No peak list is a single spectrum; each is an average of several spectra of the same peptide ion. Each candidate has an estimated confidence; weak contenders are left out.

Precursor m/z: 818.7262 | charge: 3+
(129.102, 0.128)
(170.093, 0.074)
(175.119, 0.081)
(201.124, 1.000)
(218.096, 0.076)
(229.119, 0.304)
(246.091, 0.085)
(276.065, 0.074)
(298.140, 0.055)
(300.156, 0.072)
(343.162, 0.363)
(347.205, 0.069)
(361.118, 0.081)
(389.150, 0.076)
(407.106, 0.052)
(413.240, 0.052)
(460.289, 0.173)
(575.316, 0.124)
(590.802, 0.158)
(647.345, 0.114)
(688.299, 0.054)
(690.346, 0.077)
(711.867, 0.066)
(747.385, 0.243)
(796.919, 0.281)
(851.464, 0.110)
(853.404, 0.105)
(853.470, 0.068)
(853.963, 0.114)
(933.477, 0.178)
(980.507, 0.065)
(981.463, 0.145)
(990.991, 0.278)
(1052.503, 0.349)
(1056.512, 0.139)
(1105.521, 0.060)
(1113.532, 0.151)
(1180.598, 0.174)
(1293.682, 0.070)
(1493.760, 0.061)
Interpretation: DLNMDC(cam)IVAEIKAQYDDIATR
Confidence: 99%
Elemental formula: C103H168N28O37S2 | Calculated mass: 2453.1567 Da | Explained intensity: 88% | Order taken from the database: D1-L2, C6-I7, A19-T20
What each peak is: 175.119 y1+ | 201.124 a2+ | 218.096 NM-CO internal | 229.119 b2+ | 246.091 NM internal | 276.065 DC(cam) internal | 300.156 VAE internal | 343.162 b3+ | 347.205 y3+ | 361.118 NMD internal | 389.150 DC(cam)I internal | 407.106 MDC(cam) internal | 413.240 IVAE internal | 460.289 y4+ | 575.316 y5+ | 590.802 y10++ | 647.345 y11++ | 690.346 y6+ | 711.867 y12++ | 747.385 y13++ | 796.919 y14++ | 853.404 y7+ | 933.477 y16++ | 981.463 y8+ | 990.991 y17++ | 1052.503 y9+ | 1056.512 y18++ | 1113.532 y19++ | 1180.598 y10+ | 1293.682 y11+ | 1493.760 y13+

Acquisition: Sample species: Homo sapiens. Fragmentation by HCD.